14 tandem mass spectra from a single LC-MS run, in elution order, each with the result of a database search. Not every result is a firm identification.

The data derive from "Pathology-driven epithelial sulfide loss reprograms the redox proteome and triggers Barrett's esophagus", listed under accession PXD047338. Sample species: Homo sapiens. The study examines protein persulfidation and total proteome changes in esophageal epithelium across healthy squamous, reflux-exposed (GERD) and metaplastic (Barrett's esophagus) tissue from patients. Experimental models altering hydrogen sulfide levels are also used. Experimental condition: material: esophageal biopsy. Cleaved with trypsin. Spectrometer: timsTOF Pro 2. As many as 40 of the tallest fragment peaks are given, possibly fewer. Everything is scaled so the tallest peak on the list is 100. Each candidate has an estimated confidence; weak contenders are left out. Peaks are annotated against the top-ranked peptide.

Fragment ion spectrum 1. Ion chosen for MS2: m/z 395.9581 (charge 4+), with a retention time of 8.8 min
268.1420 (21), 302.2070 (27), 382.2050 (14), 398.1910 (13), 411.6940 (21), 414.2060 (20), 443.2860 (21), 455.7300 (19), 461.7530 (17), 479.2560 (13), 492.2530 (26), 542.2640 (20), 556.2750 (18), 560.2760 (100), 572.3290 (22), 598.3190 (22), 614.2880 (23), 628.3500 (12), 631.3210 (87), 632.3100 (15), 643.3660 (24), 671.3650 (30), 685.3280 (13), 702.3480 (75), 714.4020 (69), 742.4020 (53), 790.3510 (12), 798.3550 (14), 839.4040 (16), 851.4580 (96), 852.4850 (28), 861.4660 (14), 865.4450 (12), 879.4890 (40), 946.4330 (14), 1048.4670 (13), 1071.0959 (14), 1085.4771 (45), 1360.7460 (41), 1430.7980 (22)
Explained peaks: y4 (560.2760), y5 +A (631.3210), y6 +A (702.3480), y7 +H (839.4040), y8^2 +A (455.7300), b5 (671.3650), b6 +A (742.4020), y3-17 (414.2060), y4-18 (542.2640), y5-17 (614.2880), y6-17 (685.3280), y7-17^2 (411.6940), a3 (443.2860), a5 (643.3660), a6 (714.4020)
What it could be:
* RKWEAAHAAEQQR: very likely

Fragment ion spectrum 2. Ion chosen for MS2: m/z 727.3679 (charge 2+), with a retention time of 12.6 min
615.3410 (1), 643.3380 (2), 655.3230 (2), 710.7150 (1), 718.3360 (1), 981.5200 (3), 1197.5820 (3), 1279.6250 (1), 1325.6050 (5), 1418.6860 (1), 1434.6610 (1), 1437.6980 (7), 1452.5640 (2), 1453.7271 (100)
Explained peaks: y10 (1197.5820), b6 (643.3380), b11 (1279.6250), precursor (1453.7271)
What it could be:
* KQSEGLTKEYDR: very likely

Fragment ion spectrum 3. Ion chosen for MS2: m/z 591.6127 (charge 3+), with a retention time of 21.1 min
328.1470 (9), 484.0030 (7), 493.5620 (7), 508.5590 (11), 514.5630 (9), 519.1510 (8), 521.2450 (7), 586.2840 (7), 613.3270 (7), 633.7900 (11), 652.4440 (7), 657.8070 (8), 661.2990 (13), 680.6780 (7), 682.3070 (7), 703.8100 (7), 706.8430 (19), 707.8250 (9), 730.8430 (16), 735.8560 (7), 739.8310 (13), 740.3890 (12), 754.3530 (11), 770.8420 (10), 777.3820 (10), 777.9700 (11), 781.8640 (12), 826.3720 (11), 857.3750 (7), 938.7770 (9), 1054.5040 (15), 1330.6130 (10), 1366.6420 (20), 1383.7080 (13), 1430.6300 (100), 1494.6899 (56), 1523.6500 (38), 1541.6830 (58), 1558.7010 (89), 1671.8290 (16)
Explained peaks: y8 (1054.5040), y11 +TM[+15.9949]Q (1430.6300), y12 +Q (1558.7010), y11-64 (1366.6420), y12-17 (1541.6830), y12-18^2 (770.8420)
What it could be:
* TLQTM[+15.9949]QNFQKENM[+15.9949]K: toss-up

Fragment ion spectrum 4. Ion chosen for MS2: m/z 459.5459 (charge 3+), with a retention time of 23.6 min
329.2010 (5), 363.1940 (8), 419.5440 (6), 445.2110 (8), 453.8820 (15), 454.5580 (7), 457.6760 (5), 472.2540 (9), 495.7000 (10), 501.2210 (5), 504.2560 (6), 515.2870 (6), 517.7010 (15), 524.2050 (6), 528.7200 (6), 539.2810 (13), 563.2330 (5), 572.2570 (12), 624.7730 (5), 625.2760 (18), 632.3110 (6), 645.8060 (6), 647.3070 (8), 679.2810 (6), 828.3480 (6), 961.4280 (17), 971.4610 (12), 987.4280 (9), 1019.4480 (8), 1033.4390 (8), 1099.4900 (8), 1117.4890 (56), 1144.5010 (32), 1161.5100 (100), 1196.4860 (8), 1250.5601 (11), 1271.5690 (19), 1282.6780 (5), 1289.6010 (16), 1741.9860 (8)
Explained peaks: y8 (1033.4390), y9 +Q (1161.5100), y10^2 +S (624.7730), b9^2 (572.2570), b9-18^2 (563.2330)
What it could be:
* KSQDM[+15.9949]HDERSK: very likely

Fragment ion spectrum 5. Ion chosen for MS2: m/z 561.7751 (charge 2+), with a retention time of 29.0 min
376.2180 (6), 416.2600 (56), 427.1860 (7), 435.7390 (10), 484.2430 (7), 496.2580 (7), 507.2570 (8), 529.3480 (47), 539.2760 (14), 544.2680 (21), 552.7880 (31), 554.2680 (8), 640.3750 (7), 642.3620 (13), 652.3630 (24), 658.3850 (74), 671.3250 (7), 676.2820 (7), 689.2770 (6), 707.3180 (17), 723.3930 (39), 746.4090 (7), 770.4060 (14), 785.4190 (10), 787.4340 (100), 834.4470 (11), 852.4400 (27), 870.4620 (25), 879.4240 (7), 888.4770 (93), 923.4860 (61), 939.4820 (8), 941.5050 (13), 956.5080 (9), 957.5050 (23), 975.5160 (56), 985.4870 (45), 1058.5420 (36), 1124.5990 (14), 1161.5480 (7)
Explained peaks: y3 +IQR (416.2600), y4 +I (529.3480), y5 +E (658.3850), y6 +E (787.4340), y7 +T (888.4770), y8 +S (975.5160), y5-18 (640.3750), y6-17 (770.4060), y7-18 (870.4620), y7-18^2 (435.7390), y8-18 (957.5050), b6-18 (689.2770)
What it could be:
* M[+15.9949]STEEIIQR: near certain

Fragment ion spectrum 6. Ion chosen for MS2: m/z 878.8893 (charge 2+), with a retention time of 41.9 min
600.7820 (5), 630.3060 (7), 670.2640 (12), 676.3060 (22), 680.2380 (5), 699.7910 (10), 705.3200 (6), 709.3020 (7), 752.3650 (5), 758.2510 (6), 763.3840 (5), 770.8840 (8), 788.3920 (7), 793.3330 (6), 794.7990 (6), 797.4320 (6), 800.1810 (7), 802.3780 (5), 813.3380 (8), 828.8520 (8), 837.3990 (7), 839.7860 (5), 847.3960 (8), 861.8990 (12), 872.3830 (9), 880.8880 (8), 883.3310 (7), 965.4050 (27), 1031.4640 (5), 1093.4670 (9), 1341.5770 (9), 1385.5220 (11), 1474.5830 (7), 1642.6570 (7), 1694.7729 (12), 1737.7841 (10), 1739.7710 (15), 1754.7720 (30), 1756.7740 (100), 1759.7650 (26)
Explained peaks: y5 (676.3060), y8 +SSD (965.4050), y9 +Q (1093.4670), y11 +TF (1341.5770), precursor (1756.7740)
What it could be:
* QSSLTFQSSDPEQM[+15.9949]R: very likely

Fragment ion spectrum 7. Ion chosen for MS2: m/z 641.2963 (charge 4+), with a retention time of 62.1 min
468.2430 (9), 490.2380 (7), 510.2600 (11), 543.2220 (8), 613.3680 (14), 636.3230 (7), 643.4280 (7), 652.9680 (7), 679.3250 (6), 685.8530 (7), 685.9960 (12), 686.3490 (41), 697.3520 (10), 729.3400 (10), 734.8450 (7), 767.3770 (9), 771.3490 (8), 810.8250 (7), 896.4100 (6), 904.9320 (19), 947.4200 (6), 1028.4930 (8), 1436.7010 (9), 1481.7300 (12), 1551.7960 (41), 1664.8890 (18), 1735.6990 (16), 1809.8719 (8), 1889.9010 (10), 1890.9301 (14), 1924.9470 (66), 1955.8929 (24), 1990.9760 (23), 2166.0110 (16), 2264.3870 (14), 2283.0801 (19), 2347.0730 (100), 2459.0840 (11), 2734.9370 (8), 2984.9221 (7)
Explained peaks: y4 (510.2600), y6 +AW (767.3770), y7 +E (896.4100), y15^2 (904.9320), y16 +M[+15.9949] (1955.8929), y19 +YEV (2347.0730), y5-17 (679.3250), y18-18 (2166.0110)
What it could be:
* SQYEVM[+15.9949]AEQNRKDAEAWFTSR: very likely

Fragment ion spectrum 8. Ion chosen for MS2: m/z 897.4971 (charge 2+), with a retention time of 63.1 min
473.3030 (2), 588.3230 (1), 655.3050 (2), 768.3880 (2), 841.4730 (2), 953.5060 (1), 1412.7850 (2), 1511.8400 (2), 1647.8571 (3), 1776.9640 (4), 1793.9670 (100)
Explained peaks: y4 (473.3030), y8 (841.4730), y14 (1412.7850), y15 +V (1511.8400), b7 (655.3050), b8 +L (768.3880), b10 +KG (953.5060), b17 (1647.8571), precursor (1793.9670)
What it could be:
* GPQVSGELKGPGVDVNLK: very likely

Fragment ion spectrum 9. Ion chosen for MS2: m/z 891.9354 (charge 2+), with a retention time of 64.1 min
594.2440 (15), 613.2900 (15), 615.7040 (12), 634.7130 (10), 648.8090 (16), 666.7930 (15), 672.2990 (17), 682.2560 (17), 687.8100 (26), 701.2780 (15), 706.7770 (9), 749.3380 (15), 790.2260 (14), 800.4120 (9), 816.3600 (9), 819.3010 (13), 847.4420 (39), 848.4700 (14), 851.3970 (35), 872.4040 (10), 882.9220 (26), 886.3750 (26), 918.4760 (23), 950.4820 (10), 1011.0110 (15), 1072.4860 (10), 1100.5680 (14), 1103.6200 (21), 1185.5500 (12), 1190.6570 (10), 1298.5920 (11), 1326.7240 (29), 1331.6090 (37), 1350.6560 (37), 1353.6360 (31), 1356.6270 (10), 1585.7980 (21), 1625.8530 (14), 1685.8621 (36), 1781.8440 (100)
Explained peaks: y8 (847.4420), y9 +A (918.4760), b5 (594.2440), precursor-18^2 (882.9220)
What it could be:
* FNAM[+15.9949]NSALASDSIGLQK: toss-up

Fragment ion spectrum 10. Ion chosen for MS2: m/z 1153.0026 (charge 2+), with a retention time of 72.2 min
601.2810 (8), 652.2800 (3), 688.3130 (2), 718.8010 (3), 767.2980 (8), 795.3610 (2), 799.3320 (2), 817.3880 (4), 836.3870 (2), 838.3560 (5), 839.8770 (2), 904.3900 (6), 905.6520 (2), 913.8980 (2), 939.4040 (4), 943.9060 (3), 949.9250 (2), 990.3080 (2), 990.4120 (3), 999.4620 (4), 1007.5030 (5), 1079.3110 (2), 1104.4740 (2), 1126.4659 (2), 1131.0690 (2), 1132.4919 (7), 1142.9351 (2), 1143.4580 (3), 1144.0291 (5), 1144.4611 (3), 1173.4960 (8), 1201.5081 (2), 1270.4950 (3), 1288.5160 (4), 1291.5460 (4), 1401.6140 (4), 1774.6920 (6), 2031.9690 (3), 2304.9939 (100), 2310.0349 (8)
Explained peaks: y6 (652.2800), y8 +AD (838.3560), y9 +T (939.4040), y11 +SF (1173.4960), y12 +D (1288.5160), y13 +L (1401.6140), b6 (601.2810), b7 +S (688.3130), b9 +ES (904.3900), b11 +LD (1132.4919), y12-18 (1270.4950), y18-18^2 (943.9060), b8-18 (799.3320), b10-18 (999.4620), b12-18 (1201.5081), precursor (2304.9939)
What it could be:
* SALEAESESLDSFTADSDSTSR: very likely

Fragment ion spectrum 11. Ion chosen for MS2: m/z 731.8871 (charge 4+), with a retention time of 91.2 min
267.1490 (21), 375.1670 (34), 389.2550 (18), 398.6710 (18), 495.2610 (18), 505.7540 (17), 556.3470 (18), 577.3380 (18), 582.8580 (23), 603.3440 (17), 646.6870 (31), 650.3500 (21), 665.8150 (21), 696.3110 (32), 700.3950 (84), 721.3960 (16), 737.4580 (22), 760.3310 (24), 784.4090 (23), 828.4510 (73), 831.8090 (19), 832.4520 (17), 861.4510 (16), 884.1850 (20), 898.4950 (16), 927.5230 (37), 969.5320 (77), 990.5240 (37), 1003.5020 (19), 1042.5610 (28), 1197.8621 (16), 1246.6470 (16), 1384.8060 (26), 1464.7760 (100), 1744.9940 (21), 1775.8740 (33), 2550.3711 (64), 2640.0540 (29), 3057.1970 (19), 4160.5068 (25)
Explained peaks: y3 +TLR (389.2550), y5 +DV (603.3440), y6 +P (700.3950), y8 +GA (828.4510), y9 +V (927.5230), y19^2 (969.5320), y19^3 (646.6870), y26 (2550.3711), b3 +M[+15.9949]QV (375.1670), b8 (760.3310), b20-18^2 (990.5240)
What it could be:
* M[+15.9949]QVGGDGVKVPGIDATTKLNVGAPDVTLR: very likely

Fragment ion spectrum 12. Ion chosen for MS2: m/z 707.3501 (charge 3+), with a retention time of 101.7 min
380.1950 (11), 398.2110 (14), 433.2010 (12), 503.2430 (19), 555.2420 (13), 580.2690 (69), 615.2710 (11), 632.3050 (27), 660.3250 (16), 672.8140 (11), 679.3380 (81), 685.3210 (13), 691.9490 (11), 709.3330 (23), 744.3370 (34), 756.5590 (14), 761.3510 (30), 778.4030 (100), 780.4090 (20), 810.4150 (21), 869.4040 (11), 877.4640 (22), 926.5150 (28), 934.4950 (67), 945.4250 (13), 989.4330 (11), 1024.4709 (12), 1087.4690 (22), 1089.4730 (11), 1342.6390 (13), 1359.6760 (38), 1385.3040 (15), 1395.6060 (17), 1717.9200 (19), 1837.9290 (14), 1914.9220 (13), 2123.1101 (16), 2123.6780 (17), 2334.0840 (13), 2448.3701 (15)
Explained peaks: y4 (433.2010), y5 +F (580.2690), y6 +V (679.3380), y7 +V (778.4030), y8 +V (877.4640), y9 +G (934.4950), y13 (1359.6760), b6 (632.3050), b7 +E (761.3510), b10 +PDN (1087.4690), b13 +VGV (1342.6390), b6-17 (615.2710)
What it could be:
* GM[+15.9949]SLNLEPDNVGVVVFGNDK: very likely

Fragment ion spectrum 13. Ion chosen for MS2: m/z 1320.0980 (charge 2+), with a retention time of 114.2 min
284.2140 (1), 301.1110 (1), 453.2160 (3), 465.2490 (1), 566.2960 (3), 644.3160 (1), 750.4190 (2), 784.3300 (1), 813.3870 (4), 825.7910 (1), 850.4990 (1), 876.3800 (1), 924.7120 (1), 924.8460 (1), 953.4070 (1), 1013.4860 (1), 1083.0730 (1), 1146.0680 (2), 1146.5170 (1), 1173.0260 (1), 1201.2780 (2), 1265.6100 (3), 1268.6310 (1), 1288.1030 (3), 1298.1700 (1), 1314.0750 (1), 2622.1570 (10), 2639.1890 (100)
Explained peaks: y3 +DYR (453.2160), y4 +L (566.2960), y6 +AL (750.4190), y11 (1265.6100), b6 (813.3870), y15-18^2 (876.3800), y20-17^2 (1173.0260), precursor-64^2 (1288.1030), precursor (2639.1890)
What it could be:
* NYQFFIGENM[+15.9949]NPDGM[+15.9949]VALLDYR: toss-up

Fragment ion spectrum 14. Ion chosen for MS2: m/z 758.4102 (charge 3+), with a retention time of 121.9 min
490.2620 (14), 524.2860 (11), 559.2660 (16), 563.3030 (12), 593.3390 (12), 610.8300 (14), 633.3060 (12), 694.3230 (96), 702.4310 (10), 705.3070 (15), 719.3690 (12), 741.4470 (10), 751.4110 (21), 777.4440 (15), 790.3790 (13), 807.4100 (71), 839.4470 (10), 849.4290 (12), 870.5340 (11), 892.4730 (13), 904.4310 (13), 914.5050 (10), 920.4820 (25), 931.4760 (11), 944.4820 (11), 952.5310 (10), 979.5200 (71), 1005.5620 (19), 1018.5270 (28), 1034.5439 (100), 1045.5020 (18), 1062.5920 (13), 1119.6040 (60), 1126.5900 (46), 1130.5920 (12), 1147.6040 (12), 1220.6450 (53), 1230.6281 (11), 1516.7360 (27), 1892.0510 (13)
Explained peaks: y5 (694.3230), y6 +L (807.4100), y7 +L (920.4820), y8 +N (1034.5439), y9 +I (1147.6040), b9 (979.5200), b9^2 (490.2620), b10 +F (1126.5900), y6-17 (790.3790), y9-17 (1130.5920)
What it could be:
* LFSKPTYAAFINLLNNYQR: very likely